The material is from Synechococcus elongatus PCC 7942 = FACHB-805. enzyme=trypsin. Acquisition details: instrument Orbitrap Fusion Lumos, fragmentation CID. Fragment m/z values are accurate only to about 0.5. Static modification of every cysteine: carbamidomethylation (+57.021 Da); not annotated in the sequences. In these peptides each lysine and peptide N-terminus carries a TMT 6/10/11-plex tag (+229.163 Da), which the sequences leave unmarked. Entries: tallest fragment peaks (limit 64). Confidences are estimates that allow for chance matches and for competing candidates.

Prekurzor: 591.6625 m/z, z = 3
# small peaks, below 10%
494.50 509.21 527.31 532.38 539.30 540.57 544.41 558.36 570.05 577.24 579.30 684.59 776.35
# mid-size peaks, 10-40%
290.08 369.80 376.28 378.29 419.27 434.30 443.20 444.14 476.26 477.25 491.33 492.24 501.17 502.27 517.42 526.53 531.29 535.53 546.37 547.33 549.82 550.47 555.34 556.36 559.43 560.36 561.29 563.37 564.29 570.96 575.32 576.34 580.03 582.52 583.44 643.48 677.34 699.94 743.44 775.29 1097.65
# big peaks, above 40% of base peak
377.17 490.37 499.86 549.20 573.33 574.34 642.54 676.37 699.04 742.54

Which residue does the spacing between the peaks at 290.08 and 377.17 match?
They sit 87.09 apart, and that matches serine (S) (residue mass 87.03).

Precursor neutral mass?
1771.966 Da, the result of (m/z minus 1.00728) times 3.

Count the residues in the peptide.
The peptide has 14 residues.

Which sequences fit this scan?
SPLAGTELVWLSDR
Posterior probability: 0.99

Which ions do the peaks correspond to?
y2 +DR at 290.08, y3 +S at 377.17, y4 +L at 490.37, y5 +W at 676.37, y6 +V at 775.29, b7^2 at 443.20, b8^2 +L at 499.86, b9 +V at 1097.65, b9^2 at 549.20, b10^2 +W at 642.54, b11^2 +L at 699.04, b12^2 +S at 742.54, y8^2 or b3-H2O at 509.21, y3 M+1 at 378.29, y4 M+1 at 491.33, y5 M+1 at 677.34, y6 M+1 at 776.35

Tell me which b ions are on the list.
b7, b8, b9, b10, b11 and b12.

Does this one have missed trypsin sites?
None.

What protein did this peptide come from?
peptidoglycan lytic exotransglycosylase (Synpcc7942_0392, Q31R95), residues 200 to 213; it is shared, with other genes numbering 1.